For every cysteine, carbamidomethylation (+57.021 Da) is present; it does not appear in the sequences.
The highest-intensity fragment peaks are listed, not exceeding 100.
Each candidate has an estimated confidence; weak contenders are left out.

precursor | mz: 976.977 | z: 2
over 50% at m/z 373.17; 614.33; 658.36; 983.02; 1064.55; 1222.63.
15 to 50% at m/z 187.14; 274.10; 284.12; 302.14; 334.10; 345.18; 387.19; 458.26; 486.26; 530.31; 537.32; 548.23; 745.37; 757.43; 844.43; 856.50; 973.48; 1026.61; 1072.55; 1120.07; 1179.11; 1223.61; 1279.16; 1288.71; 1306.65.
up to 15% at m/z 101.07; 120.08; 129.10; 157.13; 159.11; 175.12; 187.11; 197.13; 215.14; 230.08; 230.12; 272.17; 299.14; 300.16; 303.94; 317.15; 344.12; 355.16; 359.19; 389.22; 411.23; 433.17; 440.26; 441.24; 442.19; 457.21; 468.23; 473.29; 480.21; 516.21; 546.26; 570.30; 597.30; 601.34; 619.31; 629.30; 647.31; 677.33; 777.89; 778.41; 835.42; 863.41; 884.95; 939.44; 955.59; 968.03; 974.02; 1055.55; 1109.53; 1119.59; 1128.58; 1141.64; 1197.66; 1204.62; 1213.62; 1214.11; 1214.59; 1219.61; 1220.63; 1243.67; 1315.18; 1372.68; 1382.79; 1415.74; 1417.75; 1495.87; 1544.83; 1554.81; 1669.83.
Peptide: TIDW(diox)VSFVEVMPQNQK
Confidence: 90%
Chemical formula: C87H133N21O28S | Explained intensity: 21% | Backbone bonds with an ion: 9 of 15 | Precursor neutral mass: 1951.939 Da | Stretches of unproven order: T1-I2, D3-V5, P12-Q13, N14-K16
Fragment annotation: 389.22 y3 | 614.33 y5 | 745.37 y6 | 844.43 y7 | 973.48 y8 | 1072.55 y9 | 1219.61 y10 | 1306.65 y11 | 215.14 b2 | 129.10 y1-18 | 597.30 y5-17 | 197.13 b2-18 | 629.30 b5-18 | 187.14 a2 | 433.17 internal-DW(diox)V | 546.26 internal-IDW(diox)V | 101.07 imm. Q | 120.08 imm. F

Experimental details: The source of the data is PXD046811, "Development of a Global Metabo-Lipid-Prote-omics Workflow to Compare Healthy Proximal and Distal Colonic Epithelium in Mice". This sample is of Mus musculus origin. The sample: genotype: wild type; health: healthy. The enzyme used for digestion was trypsin. Acquisition details: instrument Q Exactive HF-X, fragmentation HCD.